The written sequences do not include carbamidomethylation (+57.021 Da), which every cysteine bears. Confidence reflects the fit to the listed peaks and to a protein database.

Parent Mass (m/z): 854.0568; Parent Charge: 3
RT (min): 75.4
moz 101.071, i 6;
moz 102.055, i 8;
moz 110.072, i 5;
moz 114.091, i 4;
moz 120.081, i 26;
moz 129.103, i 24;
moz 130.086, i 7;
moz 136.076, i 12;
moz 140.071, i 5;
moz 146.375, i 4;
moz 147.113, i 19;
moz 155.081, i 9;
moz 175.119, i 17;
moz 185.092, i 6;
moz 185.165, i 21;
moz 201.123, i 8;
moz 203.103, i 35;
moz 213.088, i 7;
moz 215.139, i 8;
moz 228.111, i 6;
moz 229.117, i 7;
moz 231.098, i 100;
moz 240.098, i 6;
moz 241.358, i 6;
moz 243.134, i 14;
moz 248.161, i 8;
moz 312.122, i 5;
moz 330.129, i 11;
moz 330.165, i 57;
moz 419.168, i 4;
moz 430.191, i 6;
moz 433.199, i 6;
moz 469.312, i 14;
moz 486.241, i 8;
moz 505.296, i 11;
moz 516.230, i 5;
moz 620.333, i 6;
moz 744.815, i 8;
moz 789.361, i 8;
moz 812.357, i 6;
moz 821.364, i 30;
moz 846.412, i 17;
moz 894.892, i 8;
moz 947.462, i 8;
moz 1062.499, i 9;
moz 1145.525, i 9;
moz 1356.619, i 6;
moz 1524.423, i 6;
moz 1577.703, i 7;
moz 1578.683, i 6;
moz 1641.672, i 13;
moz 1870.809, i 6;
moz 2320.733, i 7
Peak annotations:
  147.113 y1 +K
  248.161 y2 +T
  505.296 y4 +EK
  620.333 y5 +D
  846.412 y7 +PE
  947.462 y8 +T
  1062.499 y9 +D
  1356.619 y11 +FM[+15.9949]
  821.364 y14^2+ +PGM
  894.892 y15^2+ +F
  231.098 b2 +TE
  330.165 b3 +V
  129.103 y1-H2O
  130.086 y1-NH3
  1145.525 y10-CH4SO
  789.361 y14-CH4SO^2+
  812.357 y14-H2O^2+
  213.088 b2-H2O
  203.103 a2
  155.081 int. PG
  201.123 int. EV-CO
  215.139 int. IE-CO
  229.117 int. EV
  243.134 int. IE
  312.122 int. EEA-H2O
  330.129 int. EEA
  102.055 imm(E)
  120.081 imm(F)
Proposed peptides:
1) TEVIEEAFPGMFM[+15.9949]DTPEDEKTK (80%)
2) TEVIEEAFPGM[+15.9949]FMDTPEDEKTK (15%)
Positional isomers that this scan does not fully resolve.

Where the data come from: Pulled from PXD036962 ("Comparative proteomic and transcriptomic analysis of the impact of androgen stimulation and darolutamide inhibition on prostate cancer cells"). The material is from Homo sapiens. Conditions of this sample: strain: VCaP; material: prostate cancer cell line. Proteolysis was carried out with trypsin. Tandem mass spectra were obtained on Q Exactive Plus by means of HCD fragmentation.